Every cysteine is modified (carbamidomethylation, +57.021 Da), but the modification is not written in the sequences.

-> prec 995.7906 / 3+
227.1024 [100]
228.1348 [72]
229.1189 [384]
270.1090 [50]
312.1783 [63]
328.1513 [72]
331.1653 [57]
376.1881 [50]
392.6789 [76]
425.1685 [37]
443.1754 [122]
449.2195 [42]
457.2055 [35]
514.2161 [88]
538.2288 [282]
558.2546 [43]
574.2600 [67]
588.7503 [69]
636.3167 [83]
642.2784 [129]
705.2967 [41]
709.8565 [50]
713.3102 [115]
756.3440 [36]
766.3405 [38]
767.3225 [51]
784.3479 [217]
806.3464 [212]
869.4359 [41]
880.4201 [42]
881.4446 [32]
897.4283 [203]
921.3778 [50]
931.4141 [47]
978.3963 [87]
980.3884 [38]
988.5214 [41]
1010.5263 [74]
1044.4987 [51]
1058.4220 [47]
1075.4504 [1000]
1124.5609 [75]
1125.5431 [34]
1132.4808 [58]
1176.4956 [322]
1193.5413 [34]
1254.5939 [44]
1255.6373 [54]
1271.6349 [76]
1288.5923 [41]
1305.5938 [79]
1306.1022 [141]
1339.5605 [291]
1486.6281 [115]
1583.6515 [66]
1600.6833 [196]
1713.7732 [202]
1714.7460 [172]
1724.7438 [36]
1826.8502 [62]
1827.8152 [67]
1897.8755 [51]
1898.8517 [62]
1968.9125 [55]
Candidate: DLFPETDAQAAILNFYTPGDTMMMHR (confidence 99%)
Modifications: none
Theoretical neutral mass: 2984.3507 Da
Intensity explained: 65%
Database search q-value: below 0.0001
Measured neutral mass: 2984.350 Da
Order taken from the database: D1-L2, P4-Q9, H25-R26
Ions assigned: 227.1024: PE internal; 228.1348: LN internal; 229.1189: b(2); 270.1090: PGD internal; 312.1783: y(2); 328.1513: PET internal; 376.1881: b(3); 443.1754: PETD internal; 514.2161: PETDA internal; 538.2288: y(9)^2; 574.2600: y(4); 588.7503: y(10)^2; 642.2784: PETDAQ internal; 705.2967: y(5); 806.3464: y(6); 921.3778: y(7); 978.3963: y(8); 1058.4220: y(9)-NH3; 1075.4504: y(9); 1176.4956: y(10); 1254.5939: b(12)-H2O; 1305.5938: y(23)^2; 1306.1022: y(23)^2 iso1; 1339.5605: y(11); 1486.6281: y(12); 1583.6515: y(13)-NH3; 1600.6833: y(13); 1826.8502: y(15); 1897.8755: y(16); 1968.9125: y(17)

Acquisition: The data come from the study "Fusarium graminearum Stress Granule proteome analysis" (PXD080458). The sample comes from Fusarium graminearum. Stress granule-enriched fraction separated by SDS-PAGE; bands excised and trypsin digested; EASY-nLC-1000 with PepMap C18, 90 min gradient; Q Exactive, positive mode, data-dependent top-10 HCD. Conditions of this sample: extract: stress granule-enriched fraction. Protein digestion was performed with trypsin. Data were collected on Q Exactive.